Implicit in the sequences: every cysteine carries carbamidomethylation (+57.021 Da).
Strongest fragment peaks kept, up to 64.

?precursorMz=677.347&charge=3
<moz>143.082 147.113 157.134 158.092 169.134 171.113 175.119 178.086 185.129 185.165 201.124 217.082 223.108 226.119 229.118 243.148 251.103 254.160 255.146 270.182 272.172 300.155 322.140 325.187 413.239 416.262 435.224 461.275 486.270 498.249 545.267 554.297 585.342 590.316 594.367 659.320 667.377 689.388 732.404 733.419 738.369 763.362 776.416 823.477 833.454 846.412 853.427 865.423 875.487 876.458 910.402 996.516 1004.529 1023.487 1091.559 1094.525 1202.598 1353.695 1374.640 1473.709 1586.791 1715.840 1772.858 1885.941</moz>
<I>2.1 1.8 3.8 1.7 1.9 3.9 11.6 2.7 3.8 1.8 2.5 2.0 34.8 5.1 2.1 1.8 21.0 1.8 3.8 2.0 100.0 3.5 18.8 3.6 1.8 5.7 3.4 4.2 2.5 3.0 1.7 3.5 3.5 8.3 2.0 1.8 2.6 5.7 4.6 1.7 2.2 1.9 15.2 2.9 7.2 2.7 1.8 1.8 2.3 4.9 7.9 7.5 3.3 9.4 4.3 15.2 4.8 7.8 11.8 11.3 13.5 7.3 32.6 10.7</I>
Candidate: SYALLDENKYTFVVDPR - firm, 99%
PTMs: none; Theoretical neutral mass: 2029.0157 Da; Intensity explained: 51%; Bond coverage: 10 of 16; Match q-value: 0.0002; Measured neutral mass: 2029.019 Da; Order not shown by the fragments: S1-Y2, L5-K9, V14-D15
Interpreted peaks: y1 (175.119), y2 (272.172), y4 (486.270), y5 (585.342), y6 (732.404), y7 (833.454), y8 (996.516), b2 (251.103), b3 (322.140), b4 (435.224), y1-17 (158.092), y2-18 (254.160), y2-17 (255.146), y9-17^2 (554.297), a2 (223.108), AL-28 internal (157.134), AL internal (185.129), LD-28 internal (201.124), LD internal (229.118), NK internal (243.148), ALLD internal (413.239), YALL internal (461.275)

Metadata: Sample origin: Streptomyces rimosus subsp. rimosus. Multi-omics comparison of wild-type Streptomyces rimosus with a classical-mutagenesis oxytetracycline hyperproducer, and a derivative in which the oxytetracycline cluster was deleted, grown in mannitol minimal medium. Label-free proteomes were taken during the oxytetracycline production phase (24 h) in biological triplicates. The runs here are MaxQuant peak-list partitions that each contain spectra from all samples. Enzyme used for proteolysis: trypsin. Analysis was carried out on Q Exactive HF. Multiply charged fragments may be listed at their singly charged m/z, since the data were charge-deconvoluted.